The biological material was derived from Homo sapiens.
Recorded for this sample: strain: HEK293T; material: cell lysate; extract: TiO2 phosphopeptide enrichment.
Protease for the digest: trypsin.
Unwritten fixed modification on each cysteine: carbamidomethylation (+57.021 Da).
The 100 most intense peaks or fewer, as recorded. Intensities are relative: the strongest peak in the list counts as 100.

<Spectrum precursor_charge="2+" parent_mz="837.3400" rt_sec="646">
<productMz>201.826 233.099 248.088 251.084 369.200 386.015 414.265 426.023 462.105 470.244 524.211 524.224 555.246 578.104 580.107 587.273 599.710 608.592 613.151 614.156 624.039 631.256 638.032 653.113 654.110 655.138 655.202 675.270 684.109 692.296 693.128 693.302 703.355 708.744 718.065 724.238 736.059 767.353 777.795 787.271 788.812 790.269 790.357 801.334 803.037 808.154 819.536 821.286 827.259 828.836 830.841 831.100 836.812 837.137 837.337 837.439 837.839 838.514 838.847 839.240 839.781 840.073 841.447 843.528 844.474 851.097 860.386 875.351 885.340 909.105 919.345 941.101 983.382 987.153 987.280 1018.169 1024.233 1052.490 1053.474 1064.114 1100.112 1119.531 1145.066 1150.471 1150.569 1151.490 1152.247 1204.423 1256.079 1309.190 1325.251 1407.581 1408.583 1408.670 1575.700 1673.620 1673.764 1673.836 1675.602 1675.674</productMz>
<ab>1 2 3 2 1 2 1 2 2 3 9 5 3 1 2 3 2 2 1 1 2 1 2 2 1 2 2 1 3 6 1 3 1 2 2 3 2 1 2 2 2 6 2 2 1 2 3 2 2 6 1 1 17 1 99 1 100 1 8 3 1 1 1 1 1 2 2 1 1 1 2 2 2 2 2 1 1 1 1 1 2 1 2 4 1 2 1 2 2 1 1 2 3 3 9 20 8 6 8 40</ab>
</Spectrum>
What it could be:
#1 HEEQPAPGY[+79.9663]DTHGR [fairly high, 90%]
Mods: phosphorylation on Y9
Chemical formula: C67H97N22O27P
Theoretical neutral mass: 1672.6631 Da
Precursor error: +1.4 ppm
Matched intensity: 48%
Measured neutral mass: 1672.665 Da
Residues whose order the peaks leave open: H1-E2, E3-Q4, P5-A6, G8-D10, H12-R14
Assigned peaks:
837.84	precursor++ isotope
837.34	precursor++
524.21	b4
828.84	precursor-NH3++
692.30	b6
1150.47	y10
693.30	b6 isotope
470.24	y4
1204.42	b10
1407.58	y12
885.34	y7
369.20	y3
631.26	y11-NH3++
675.27	b6-NH3